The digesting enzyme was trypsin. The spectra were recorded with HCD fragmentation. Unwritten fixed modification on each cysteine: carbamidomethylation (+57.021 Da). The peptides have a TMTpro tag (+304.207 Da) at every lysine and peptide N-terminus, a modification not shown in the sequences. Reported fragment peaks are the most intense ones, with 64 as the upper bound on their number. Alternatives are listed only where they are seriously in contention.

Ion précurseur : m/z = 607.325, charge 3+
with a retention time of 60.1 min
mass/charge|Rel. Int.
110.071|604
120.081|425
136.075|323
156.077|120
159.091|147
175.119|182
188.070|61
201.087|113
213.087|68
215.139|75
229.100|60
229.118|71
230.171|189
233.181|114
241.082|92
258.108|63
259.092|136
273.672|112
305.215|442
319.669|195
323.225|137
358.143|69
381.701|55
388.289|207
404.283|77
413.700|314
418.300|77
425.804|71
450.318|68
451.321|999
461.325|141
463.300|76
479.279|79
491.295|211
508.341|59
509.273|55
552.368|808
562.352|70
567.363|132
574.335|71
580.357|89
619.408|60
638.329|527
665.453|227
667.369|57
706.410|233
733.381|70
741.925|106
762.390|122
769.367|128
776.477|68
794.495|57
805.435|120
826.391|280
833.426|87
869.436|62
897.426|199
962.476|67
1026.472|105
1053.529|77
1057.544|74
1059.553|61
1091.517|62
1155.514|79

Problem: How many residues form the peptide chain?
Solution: 10 residues in total.

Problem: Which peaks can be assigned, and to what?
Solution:
451.321  y(1)+
552.368  y(2)+
665.453  y(3)+
794.495  y(4)+
491.295  b(1)+
638.329  b(2)+
769.367  b(3)+
826.391  b(4)+
897.426  b(5)+
1026.472  b(6)+
1155.514  b(7)+
574.335  b(2)-CH4SO+
762.390  b(4)-CH4SO+
833.426  b(5)-CH4SO+
962.476  b(6)-CH4SO+
1091.517  b(7)-CH4SO+
463.300  a(1)+
869.436  a(5)+
258.108  internal-GAE
159.091  immonium W
305.215  intact tag

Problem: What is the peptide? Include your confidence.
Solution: WM[+15.9949]MGAEELTK
Chance of being right: 99%

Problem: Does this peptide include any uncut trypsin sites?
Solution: No missed sites.

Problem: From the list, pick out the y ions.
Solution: y1, y2, y3 and y4.